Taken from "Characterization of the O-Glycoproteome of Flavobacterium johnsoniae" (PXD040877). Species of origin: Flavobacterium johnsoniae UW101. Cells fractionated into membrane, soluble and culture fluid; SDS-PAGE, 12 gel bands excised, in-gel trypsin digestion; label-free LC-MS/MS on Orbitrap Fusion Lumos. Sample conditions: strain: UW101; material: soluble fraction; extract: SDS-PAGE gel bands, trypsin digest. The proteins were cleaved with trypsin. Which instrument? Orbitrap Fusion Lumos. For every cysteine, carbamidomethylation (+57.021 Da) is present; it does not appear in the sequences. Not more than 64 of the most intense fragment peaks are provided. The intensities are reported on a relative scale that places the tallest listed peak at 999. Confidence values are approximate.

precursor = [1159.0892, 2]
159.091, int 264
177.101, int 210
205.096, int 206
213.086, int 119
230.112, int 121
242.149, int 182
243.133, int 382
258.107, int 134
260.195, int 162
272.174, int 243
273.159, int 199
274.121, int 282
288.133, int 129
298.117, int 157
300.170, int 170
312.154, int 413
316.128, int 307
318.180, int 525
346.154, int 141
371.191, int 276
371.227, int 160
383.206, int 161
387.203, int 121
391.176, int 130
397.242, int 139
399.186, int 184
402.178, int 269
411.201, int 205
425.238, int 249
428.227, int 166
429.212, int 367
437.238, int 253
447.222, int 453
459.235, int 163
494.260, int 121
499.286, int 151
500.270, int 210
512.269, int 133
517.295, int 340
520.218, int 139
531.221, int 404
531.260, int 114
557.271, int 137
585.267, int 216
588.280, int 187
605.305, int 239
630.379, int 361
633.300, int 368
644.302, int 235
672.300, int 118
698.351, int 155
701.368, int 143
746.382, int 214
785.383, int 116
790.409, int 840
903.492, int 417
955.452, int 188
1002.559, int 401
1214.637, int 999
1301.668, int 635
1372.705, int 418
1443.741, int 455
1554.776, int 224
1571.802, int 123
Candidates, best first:
  GFIEWLQAASPDVICLQEIK - 0.99
PTMs: only the fixed ones
Molecular formula: C106H165N25O31S
Mass error: -8.0 ppm
Explained intensity: 81%
From protein: Exodeoxyribonuclease III Xth (Fjoh_0832, A5FLQ0)
Position in protein: 18-37
Taxon: Flavobacterium johnsoniae
Residues the ladder does not order: G1-F2, P11-D12, Q17-E18, I19-K20
Peak assignments: 260.195 y2, 517.295 y4, 630.379 y5, 790.409 y6, 903.492 y7, 1002.559 y8, 1214.637 y10, 1301.668 y11, 1372.705 y12, 1443.741 y13, 1571.802 y14, 205.096 b2, 318.180 b3, 447.222 b4, 633.300 b5, 746.382 b6, 371.227 y3-18, 499.286 y4-18, 500.270 y4-17, 1554.776 y14-17, 300.170 b3-18, 429.212 b4-18, 177.101 a2, 605.305 a5, 213.086 internal PD, 230.112 internal AAS, 242.149 internal LQ, 243.133 internal IE, 258.107 internal QE, 274.121 internal IC, 288.133 internal EW-28, 298.117 internal EW-18, 312.154 internal PDV, 316.128 internal EW, 371.191 internal LQE, 387.203 internal ICL, 399.186 internal SPDV, 402.178 internal CLQ, 425.238 internal PDVI, 428.227 internal WLQ, 531.221 internal CLQE, 557.271 internal EWLQ, 585.267 internal PDVIC, 698.351 internal PDVICL, 159.091 immonium W